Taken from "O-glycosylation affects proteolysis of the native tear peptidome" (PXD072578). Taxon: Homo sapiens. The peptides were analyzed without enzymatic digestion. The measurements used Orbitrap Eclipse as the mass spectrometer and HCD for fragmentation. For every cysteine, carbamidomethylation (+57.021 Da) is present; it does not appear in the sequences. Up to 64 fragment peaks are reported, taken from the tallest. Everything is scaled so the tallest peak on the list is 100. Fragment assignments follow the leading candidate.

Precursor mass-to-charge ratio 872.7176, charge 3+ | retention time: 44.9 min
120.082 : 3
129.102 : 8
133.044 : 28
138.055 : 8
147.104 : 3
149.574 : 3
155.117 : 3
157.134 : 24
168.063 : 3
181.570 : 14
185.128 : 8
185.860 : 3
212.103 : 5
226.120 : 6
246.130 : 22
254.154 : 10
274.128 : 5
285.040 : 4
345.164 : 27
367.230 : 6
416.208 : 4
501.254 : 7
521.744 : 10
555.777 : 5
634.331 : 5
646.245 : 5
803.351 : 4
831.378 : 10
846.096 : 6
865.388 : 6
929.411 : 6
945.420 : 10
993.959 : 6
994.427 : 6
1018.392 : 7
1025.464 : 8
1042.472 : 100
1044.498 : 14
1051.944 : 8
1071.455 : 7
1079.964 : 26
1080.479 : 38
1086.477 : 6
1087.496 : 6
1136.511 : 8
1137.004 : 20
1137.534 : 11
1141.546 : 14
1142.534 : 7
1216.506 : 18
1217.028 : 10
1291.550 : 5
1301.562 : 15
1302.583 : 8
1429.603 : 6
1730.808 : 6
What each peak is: y3 = 501.254; y6 = 831.378; y7 = 945.420; y8 = 1042.472; y8^2 = 521.744; y9 = 1141.546; y10 = 1301.562; y14^2 = 865.388; y15^2 = 929.411; y18^2 = 1079.964; y20^2 = 1216.506; b2 = 185.128; b3 = 345.164; b18^2 = 993.959; b20^2 = 1136.511; y18-NH3^2 = 1071.455; a2 = 157.134; int(PN) = 212.103; C(cam) immonium = 133.044; b20^2 iso1 = 1137.004
First choice: ALCIGDEQGENKCVPNSNERYY (99%)
Formula: C108H166N32O40S2
Mass error: -2.7 ppm
Share of listed intensity explained: 56%
Backbone bonds with an ion: 13 of 21
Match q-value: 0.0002
From protein: Lactotransferrin (LTF, P02788)
Residues: 524-545
Protein's organism: Homo sapiens
Observed mass: 2615.131 Da